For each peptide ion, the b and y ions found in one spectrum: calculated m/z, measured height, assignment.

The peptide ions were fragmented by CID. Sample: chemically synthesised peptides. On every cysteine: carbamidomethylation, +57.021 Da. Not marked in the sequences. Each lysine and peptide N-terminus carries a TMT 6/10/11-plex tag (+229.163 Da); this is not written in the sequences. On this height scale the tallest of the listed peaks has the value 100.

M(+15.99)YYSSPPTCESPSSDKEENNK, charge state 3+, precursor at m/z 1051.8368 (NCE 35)
610.356	75	y6 2+
733.404	8	y4
803.428	25	y10 2+
846.944	25	y11 2+
877.396	25	b5
1090.531	8	y15 2+
1139.057	100	y16 2+
1182.573	17	y17 2+
1226.089	25	y18 2+
1307.621	17	y19 2+
1389.617	25	b20 2+
1605.848	8	y10
1934.799	17	b15

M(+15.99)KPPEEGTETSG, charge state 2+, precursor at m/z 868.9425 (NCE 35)
377.206	4	b1
551.231	3	y6
593.831	38	b6 2+
622.341	10	b7 2+
672.865	22	b8 2+
680.273	5	y7
734.464	48	b2
737.387	100	b9 2+
787.910	71	b10 2+
809.316	6	y8
831.516	49	b3
906.369	2	y9
1003.421	62	y10
1057.612	13	b5
1186.654	5	b6
1243.676	2	b7
1344.723	2	b8
1360.679	5	y11

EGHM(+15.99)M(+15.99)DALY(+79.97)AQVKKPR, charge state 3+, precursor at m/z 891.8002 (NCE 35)
272.172	7	y2
359.213	11	b1
416.234	5	b2
481.699	3	b6 2+
493.847	11	y4 2+
517.218	3	b7 2+
543.382	9	y5 2+
553.293	10	b3
573.760	4	b8 2+
607.411	6	y6 2+
629.430	14	y3
642.929	8	y7 2+
695.275	4	b9 2+
700.329	5	b4
730.793	3	b10 2+
764.444	6	y8 2+
794.822	9	b11 2+
820.986	9	y9 2+
844.357	66	b12 2+
847.364	13	b5
856.505	100	y10 2+
914.018	9	y11 2+
962.391	30	b6
986.688	8	y4
987.536	9	y12 2+
1022.986	7	b13 2+
1033.428	2	b7
1061.054	6	y13 2+
1085.756	4	y5
1129.583	6	y14 2+
1146.512	10	b8
1158.094	10	y15 2+
1201.615	16	b14 2+
1213.814	5	y6
1250.141	4	b15 2+
1284.852	3	y7
1389.542	2	b9
1527.881	1	y8
1687.706	1	b12